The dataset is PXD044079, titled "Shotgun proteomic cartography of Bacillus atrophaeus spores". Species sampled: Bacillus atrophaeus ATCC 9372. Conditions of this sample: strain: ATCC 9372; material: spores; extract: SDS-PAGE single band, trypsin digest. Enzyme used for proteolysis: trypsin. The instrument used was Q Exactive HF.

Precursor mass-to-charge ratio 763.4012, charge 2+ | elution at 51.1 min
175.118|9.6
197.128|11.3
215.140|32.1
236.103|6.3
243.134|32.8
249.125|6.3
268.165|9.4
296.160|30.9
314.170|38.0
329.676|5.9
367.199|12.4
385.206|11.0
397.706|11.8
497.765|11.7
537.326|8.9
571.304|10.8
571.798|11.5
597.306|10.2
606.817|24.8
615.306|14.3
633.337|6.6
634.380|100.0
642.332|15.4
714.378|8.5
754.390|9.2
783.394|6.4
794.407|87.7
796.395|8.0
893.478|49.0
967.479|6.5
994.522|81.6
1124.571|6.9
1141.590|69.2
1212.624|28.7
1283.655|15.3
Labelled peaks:
175.118,y1
537.326,y4
634.380,y5
794.407,y6
397.706,y6^2+
893.478,y7
994.522,y8
497.765,y8^2+
1141.590,y9
571.304,y9^2+
1212.624,y10
606.817,y10^2+
1283.655,y11
642.332,y11^2+
243.134,b2
314.170,b3
385.206,b4
1124.571,y9-17
633.337,y11-18^2+
296.160,b3-18
367.199,b4-18
615.306,b6-18
714.378,b7-18
215.140,a2
754.390,parent-18^2+
249.125,internal-FT
Suggested sequence: ELAAFTVC(+57.02)PPHKR (99%)
Elemental formula: C68H108N20O18S; Theoretical neutral mass: 1524.7871 Da; Intensity explained: 91%; Taxon: Bacillus atrophaeus